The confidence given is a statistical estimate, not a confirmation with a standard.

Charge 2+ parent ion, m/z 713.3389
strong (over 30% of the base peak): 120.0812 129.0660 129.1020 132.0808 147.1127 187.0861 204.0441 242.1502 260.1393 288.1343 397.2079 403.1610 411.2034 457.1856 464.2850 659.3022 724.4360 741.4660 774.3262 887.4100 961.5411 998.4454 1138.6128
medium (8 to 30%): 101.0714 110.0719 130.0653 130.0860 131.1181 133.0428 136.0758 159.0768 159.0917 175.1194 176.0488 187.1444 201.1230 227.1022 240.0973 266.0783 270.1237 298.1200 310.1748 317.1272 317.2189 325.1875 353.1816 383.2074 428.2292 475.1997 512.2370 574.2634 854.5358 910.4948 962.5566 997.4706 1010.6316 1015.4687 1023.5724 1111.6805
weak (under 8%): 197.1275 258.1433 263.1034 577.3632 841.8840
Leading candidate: [Gln->pyro-Glu]-QWLQLDFDSYK [0.99]
Formula: C68H92N14O20 | Theoretical neutral mass: 1424.6612 Da | Backbone bonds with an ion: 9 of 10 | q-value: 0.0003 | Protein match: Uncharacterized protein (NEMVEDRAFT_v1g247592, A7SV43) | Neutral mass: 1424.663 Da | Order taken from the database: Q1-W2
Peak assignments: [(887.41, "y7"), (774.33, "y6"), (120.08, "F immonium"), (129.10, "y1-H2O"), (659.30, "y5"), (147.11, "y1"), (411.20, "b3"), (998.45, "y8-NH3"), (397.21, "y3"), (101.07, "Q immonium"), (298.12, "b2"), (383.21, "a3"), (136.08, "Y immonium"), (159.09, "W immonium"), (997.47, "y8-H2O"), (512.24, "y4"), (1015.47, "y8"), (270.12, "a2"), (130.09, "y1-NH3"), (310.17, "y2"), (428.23, "internal WLQ")]

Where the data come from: Sampled organism(s): Nematostella vectensis. enzyme=trypsin. The data come from Q Exactive. Peaks come from MaxQuant's processed lists, in which most multiply charged fragments are given as 1+.